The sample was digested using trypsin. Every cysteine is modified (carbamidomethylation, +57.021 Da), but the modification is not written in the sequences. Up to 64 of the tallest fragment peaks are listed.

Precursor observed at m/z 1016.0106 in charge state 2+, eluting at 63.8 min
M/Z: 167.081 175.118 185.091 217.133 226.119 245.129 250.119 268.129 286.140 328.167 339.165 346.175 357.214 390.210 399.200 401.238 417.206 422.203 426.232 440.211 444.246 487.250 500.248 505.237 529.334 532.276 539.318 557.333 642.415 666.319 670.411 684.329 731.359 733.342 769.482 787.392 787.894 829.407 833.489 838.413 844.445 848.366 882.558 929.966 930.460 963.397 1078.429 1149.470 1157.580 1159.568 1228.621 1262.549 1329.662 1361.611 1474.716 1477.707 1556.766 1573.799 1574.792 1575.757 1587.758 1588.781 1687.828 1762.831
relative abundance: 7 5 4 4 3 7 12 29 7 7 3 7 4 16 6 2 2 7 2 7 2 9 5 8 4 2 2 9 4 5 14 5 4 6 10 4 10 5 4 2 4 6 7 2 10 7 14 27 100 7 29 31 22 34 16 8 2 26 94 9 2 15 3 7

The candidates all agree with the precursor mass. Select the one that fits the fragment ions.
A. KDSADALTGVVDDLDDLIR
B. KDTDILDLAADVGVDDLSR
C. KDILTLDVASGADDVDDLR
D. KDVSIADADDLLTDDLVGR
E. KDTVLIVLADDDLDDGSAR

Answer E: KDTVLIVLADDDLDDGSAR. Number of matched b and y ions: 1 for A, 1 for B, 2 for C, 2 for D and 17 for E.

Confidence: 90%
Assigned peaks: y1 at 175.118, b2-H2O at 226.119, y4 at 390.210, b4-H2O at 426.232, b4 at 444.246, y5 at 505.237, a5 at 529.334, b5-H2O at 539.318, b5 at 557.333, a6 at 642.415, b6 at 670.411, y7 at 733.342, b7 at 769.482, y8 at 848.366, b8 at 882.558, y9 at 963.397, y10 at 1078.429, y11 at 1149.470, y12 at 1262.549, y13 at 1361.611, y14 at 1474.716, y15 at 1587.758